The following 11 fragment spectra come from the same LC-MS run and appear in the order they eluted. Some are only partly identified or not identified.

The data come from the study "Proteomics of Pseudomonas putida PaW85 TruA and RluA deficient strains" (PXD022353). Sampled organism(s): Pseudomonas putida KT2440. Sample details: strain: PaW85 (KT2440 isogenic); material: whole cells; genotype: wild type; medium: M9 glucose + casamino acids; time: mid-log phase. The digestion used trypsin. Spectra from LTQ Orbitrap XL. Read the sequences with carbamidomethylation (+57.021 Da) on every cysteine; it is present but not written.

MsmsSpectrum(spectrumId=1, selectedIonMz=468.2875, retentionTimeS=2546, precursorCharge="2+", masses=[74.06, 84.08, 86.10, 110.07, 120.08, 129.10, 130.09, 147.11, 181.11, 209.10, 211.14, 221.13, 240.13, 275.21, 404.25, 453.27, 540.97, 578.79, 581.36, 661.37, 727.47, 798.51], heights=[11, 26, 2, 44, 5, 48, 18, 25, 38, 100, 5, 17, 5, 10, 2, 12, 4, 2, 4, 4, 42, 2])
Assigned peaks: 147.11 y1, 275.21 y2, 404.25 y3, 727.47 y6, 798.51 y7, 209.10 b2, 661.37 b6, 129.10 y1-H2O, 130.09 y1-NH3, 181.11 a2, 211.14 internal-PL, 453.27 internal-PLIE, 581.36 internal-PLIEK, 84.08 immonium K-NH3, 86.10 immonium L/I, 110.07 immonium H
What it could be: {"HAPLIEKK": 0.50, "HAPLLEKK": 0.50}
I/L variants: identical fragment masses.

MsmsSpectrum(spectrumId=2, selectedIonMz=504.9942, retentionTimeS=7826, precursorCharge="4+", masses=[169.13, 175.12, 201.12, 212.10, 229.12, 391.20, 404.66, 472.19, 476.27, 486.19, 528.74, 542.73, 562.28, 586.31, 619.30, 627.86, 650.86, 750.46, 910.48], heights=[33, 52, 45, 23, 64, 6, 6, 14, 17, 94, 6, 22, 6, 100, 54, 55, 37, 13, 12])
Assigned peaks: 175.12 y1, 562.28 y4, 619.30 y5, 404.66 b7^2, 486.19 b8^2, 542.73 b9^2, 472.19 internal-HGNY
What it could be: {"TM[Oxidation]HNHGNYIISLGNLCR as its M+1 isotope": 0.90}

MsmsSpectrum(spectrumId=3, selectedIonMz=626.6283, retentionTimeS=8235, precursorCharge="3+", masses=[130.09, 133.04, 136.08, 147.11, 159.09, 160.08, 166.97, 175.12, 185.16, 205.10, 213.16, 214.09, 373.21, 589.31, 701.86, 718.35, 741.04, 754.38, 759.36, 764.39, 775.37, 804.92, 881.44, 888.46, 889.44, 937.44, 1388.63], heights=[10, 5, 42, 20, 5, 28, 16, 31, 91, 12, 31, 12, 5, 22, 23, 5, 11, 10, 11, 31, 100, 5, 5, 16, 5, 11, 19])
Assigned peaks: 175.12 y1, 589.31 y4, 718.35 y5, 775.37 y6, 888.46 y7, 1388.63 y11, 205.10 a2, 133.04 immonium C(cam), 159.09 immonium W
What it could be: {"MTQKPDQCLGEWIDR as its M+1 isotope": 0.90}

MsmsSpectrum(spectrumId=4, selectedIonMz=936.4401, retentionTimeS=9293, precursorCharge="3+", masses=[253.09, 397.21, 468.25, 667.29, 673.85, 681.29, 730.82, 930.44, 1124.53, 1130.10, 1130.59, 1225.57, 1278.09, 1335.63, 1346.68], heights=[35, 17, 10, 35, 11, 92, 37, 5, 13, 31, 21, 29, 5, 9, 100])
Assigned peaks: 1346.68 y11, 673.85 y11^2, 253.09 b2, 681.29 b12^2, 730.82 b13^2, 930.44 p-NH3^3, 397.21 internal-IEGP
What it could be: {"HDVQCMIEGPGHVPMQLIKENMDK as its M+1 isotope": 0.60}

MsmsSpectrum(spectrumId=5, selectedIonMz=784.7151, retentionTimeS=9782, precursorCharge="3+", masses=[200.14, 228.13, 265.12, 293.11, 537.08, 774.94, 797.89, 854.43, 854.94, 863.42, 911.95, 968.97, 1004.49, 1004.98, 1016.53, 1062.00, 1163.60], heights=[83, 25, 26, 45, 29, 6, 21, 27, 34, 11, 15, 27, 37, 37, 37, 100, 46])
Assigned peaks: 797.89 y12^2, 854.43 y13^2, 911.95 y14^2, 968.97 y15^2, 1004.49 y16^2, 1062.00 y17^2, 228.13 b2, 200.14 a2, 265.12 internal-YE-CO, 293.11 internal-YE, 854.94 y13^2 iso1
What it could be: {"NLDANDLCTIYEQRPLVCR as its M+2 isotope": 0.90}

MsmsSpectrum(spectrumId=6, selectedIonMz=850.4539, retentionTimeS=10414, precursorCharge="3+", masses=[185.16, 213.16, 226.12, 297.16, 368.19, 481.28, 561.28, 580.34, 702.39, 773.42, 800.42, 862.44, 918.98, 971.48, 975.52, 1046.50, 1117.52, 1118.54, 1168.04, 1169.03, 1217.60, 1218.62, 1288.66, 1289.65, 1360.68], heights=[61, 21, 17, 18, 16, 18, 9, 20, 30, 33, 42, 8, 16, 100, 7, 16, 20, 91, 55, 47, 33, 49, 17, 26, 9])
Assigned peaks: 702.39 y7, 773.42 y8, 862.44 y17^2, 918.98 y18^2, 975.52 y19^2, 213.16 b2, 185.16 a2
What it could be: {"VLEQQLLAAKDAHDELAGALAQSR as its M+2 isotope": 0.65, "TLEQQLLAAKDAHDELAGALAQSR": 0.10, "VLEQ[Deamidated]QLLAAKDAHDELAGALAQSR as its M+1 isotope": 0.05, "VLEQQ[Deamidated]LLAAKDAHDELAGALAQSR as its M+1 isotope": 0.05}

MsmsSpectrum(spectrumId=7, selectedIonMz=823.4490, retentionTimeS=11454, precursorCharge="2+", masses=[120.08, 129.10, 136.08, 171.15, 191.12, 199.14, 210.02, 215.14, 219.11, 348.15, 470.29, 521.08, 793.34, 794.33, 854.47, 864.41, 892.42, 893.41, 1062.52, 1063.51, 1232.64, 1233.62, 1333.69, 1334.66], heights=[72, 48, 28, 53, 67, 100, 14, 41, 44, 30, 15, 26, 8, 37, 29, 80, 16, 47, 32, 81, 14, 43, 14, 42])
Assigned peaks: 794.33 y7, 893.41 y8, 1063.51 y10, 1233.62 y12, 1334.66 y13, 199.14 b2, 470.29 b5, 129.10 y1-H2O, 171.15 a2, 215.14 internal-IT
What it could be: {"VVITGLGIVSCLGN[Deamidated]DK": 0.80}

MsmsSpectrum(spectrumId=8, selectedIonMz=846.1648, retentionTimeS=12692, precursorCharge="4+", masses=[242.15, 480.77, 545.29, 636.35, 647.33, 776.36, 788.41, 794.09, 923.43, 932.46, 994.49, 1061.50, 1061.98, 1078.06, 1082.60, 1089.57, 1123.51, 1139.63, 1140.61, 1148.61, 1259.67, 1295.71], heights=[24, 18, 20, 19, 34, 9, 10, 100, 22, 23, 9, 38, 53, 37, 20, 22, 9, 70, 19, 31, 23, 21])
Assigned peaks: 647.33 y5, 776.36 y6, 923.43 y7, 994.49 y8, 1123.51 y9, 1061.50 y19^2, 636.35 b7, 480.77 b10^2, 1089.57 b11, 545.29 b11^2, 1259.67 b13, 242.15 internal-ALG
What it could be: {"HALGLGSPNIEVAPAGQSLGEQMEAFEAQCLR as its M+1 isotope": 0.85}

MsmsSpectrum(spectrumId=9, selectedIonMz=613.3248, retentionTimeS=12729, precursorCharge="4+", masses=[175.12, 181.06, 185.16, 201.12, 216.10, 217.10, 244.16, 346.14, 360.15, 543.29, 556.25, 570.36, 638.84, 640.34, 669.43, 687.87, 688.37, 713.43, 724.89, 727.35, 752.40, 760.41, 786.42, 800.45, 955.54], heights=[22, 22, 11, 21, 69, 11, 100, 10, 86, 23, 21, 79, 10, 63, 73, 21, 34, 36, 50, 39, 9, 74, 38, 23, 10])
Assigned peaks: 713.43 y6, 800.45 y7, 638.84 y11^2, 724.89 y13^2, 760.41 y14^2, 216.10 b2, 360.15 internal-PFD
What it could be: {"SQPFDVAALAATYANKSPQDILK as its M+2 isotope": 0.90}

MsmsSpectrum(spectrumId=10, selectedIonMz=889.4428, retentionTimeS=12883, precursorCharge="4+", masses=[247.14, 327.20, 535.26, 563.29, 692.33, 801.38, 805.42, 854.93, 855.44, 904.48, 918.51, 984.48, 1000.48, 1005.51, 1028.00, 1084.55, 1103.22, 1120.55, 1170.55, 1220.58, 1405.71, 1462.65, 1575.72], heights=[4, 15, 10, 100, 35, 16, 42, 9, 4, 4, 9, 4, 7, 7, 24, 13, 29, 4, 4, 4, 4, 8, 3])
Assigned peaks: 1005.51 y9, 854.93 y15^2, 904.48 y16^2, 984.48 y17^2, 1028.00 y18^2, 1084.55 y19^2, 1405.71 y25^2, 247.14 b2
What it could be: {"VFPTYHPYPN[Deamidated]VALSCVLDYQAIKDSLSEQAK": 0.75, "VFPTYHPYPNVALSCVLDYQAIKDSLSEQAK as its M+1 isotope": 0.15}
Either deamidation, or the instrument picked a heavier isotope.

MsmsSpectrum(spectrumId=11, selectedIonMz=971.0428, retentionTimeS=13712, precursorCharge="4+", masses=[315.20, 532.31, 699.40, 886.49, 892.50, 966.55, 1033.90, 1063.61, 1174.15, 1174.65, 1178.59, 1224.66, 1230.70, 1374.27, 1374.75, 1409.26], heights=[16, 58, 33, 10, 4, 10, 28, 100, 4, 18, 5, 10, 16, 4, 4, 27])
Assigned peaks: 699.40 y7, 966.55 y10, 1063.61 y11, 532.31 y11^2, 1174.15 b22^2, 1230.70 b23^2, 1374.27 b26^2, 892.50 y9-NH3
What it could be: {"LLLVGTRFPALDAFAQAHPQVTIDTAAPGPLPAELAAK": 0.35, "LLLVGTRFPALDAFAQAHPQVTINTAAPGPLPAELAAK as its M+1 isotope": 0.25}
More than one peptide fits the precursor and some of the fragments.